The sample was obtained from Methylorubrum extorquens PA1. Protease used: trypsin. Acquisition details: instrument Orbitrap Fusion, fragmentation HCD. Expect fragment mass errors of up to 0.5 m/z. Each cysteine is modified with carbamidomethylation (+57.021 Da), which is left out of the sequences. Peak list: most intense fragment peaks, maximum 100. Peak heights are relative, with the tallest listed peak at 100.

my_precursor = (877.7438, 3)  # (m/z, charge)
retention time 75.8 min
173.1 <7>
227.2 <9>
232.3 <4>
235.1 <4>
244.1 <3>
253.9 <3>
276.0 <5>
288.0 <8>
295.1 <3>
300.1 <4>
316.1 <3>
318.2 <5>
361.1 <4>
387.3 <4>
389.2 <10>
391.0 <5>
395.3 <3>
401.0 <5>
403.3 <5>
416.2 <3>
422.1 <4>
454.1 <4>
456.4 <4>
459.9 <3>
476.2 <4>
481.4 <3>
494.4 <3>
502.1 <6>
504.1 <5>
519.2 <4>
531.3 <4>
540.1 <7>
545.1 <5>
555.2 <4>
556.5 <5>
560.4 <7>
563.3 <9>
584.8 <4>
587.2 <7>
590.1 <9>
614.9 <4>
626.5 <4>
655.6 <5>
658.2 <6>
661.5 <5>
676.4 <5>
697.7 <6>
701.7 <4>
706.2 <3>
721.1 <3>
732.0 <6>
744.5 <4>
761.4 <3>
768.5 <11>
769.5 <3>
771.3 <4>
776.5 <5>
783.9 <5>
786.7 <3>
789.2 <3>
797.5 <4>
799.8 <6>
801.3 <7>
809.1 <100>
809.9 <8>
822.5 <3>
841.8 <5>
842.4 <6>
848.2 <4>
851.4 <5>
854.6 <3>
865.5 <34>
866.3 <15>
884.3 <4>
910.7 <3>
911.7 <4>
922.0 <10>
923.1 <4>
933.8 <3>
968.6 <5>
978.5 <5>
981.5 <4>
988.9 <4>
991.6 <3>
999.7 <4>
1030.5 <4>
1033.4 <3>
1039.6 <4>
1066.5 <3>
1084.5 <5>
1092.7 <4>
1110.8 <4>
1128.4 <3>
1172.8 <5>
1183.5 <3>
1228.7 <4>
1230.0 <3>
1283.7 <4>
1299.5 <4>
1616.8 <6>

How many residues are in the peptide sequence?
A total of 23 residues.

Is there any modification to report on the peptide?
No modifications to list.

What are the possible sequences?
#1 TADCDILILPGYAGSEEEHWQAR: 99%

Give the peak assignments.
{"173.1": "b2", "288.0": "b3", "560.4": "y4", "563.3": "b5", "676.4": "b6", "732.0": "y12^2+", "809.1": "y14^2+", "865.5": "y15^2+", "922.0": "y16^2+", "978.5": "y17^2+", "1084.5": "y8", "1092.7": "y19^2+", "1172.8": "y20^2+", "1228.7": "y10", "1616.8": "y14"}

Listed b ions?
b2, b3, b5 and b6.

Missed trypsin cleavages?
Missed sites: 0.

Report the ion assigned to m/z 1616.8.
You are looking at y14 at m/z 1616.8, which corresponds to the last 14 residues (PGYAGSEEEHWQAR), charge 1+.

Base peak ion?
The ion y14^2+ gives the peak at m/z 809.1; it corresponds to the last 14 residues (PGYAGSEEEHWQAR), charge 2+.